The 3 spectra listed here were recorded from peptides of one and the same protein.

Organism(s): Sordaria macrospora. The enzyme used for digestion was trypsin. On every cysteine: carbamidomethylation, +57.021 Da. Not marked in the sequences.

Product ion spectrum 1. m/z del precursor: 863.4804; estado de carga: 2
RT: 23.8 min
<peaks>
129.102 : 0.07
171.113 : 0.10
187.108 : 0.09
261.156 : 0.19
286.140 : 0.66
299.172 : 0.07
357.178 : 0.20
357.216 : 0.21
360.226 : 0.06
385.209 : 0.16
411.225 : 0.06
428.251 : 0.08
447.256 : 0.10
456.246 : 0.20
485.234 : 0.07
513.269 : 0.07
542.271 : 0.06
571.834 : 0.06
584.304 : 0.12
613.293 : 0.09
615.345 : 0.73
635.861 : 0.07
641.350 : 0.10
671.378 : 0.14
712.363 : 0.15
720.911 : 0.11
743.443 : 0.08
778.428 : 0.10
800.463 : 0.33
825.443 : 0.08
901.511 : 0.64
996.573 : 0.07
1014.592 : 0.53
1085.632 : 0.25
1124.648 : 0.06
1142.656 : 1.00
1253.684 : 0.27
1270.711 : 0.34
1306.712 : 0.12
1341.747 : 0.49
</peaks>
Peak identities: y2 +NK at 261.16, y3 +V at 360.23, y4 +S at 447.26, y6 +PA at 615.35, y7 +K at 743.44, y8 +G at 800.46, y9 +T at 901.51, y10 +I at 1014.59, y11 +A at 1085.63, y12 +G at 1142.66, y12 2+ at 571.83, y13 +Q at 1270.71, y13 2+ at 635.86, y14 +A at 1341.75, y14 2+ at 671.38, y15 2+ +V at 720.91, y16 2+ +D at 778.43, b2 +VA at 171.11, b3 +D at 286.14, b4 +V at 385.21, b5 +A at 456.25, b6 +Q at 584.30, b8 +GA at 712.36, b9 +I at 825.44, y1-H2O at 129.10, y12-H2O at 1124.65, y13-NH3 at 1253.68, a4 at 357.22, a5 at 428.25, int(SV) at 187.11, int(VAQ) at 299.17, int(ADVA) at 357.18
Candidate sequences:
- VADVAQGAITGKPASVNK (99%)

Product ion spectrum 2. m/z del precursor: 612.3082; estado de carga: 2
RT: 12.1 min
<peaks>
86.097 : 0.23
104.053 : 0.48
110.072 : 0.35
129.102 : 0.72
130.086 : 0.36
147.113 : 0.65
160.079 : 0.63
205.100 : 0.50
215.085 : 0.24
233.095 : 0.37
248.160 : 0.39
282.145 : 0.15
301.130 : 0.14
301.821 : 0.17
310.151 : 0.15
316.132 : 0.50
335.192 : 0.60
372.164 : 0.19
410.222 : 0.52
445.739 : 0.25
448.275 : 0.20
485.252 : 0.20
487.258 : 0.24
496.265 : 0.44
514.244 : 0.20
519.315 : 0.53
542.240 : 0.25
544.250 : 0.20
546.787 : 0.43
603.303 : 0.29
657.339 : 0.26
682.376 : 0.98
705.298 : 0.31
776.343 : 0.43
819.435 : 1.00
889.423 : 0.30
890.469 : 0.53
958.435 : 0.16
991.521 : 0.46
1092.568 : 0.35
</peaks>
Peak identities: y1 +K at 147.11, y2 +T at 248.16, y3 +S at 335.19, y4 +I at 448.28, y5 +A at 519.32, y6 +Y at 682.38, y7 +H at 819.44, y7 2+ at 410.22, y8 +A at 890.47, y8 2+ at 445.74, y9 +T at 991.52, y9 2+ at 496.27, y10 +T at 1092.57, y10 2+ at 546.79, b2 +MT at 233.10, b5 +TAH at 542.24, b6 +Y at 705.30, b7 +A at 776.34, b8 +I at 889.42, y1-H2O at 129.10, y1-NH3 at 130.09, y9-H2O 2+ at 487.26, b2-H2O at 215.09, b3-H2O at 316.13, b9-H2O at 958.44, a2 at 205.10, a5 at 514.24, prec-H2O 2+ at 603.30, int(HY) at 301.13, int(TAH) at 310.15, int(AHY) at 372.16, int(HYAI) at 485.25, imm. L/I at 86.10, imm. M at 104.05, imm. H at 110.07
Candidate sequences:
- MTTAHYAISTK (99%)

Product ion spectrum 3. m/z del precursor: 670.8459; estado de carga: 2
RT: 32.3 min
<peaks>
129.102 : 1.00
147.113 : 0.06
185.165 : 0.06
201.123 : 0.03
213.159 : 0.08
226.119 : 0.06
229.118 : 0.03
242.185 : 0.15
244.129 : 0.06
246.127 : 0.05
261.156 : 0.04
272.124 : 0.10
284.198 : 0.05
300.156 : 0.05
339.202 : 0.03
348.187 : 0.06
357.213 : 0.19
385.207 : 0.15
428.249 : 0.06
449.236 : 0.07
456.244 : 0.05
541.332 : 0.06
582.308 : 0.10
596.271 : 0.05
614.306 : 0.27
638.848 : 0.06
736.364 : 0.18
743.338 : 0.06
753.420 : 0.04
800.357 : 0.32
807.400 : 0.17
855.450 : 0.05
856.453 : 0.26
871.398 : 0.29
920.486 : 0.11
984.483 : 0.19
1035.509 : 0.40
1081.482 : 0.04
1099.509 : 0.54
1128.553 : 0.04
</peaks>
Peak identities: y1 +K at 147.11, y2 +N at 261.16, y3 +S at 348.19, y4 +T at 449.24, y5 +M[Oxidation] at 596.27, y6 +F at 743.34, y7 +G at 800.36, y8 +A at 871.40, y9 +L at 984.48, y10 +D at 1099.51, y11 2+ +K at 614.31, b2 +IK at 242.19, b3 +D at 357.21, b5 +LA at 541.33, y1-H2O at 129.10, y2-NH3 at 244.13, y7-CH4SO at 736.36, y8-CH4SO at 807.40, y9-CH4SO at 920.49, y10-CH4SO at 1035.51, y11-CH4SO 2+ at 582.31, b3-H2O at 339.20, prec-CH4SO 2+ at 638.85, int(DL-CO) at 201.12, int(DL) at 229.12, int(DLA) at 300.16, int(KDLA) at 428.25
Candidate sequences:
- IKDLAGFM[Oxidation]TSNK (99%)

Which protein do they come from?
General stress protein FMN-binding split barrel domain-containing protein (SMACR_00802, A0A8S8ZZU6).

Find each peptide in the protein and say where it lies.
IKDLAGFMTSNK (87-98), MTTAHYAISTK (213-223), VADVAQGAITGKPASVNK (229-246).

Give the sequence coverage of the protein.
16%, that is 41 of 262 residues.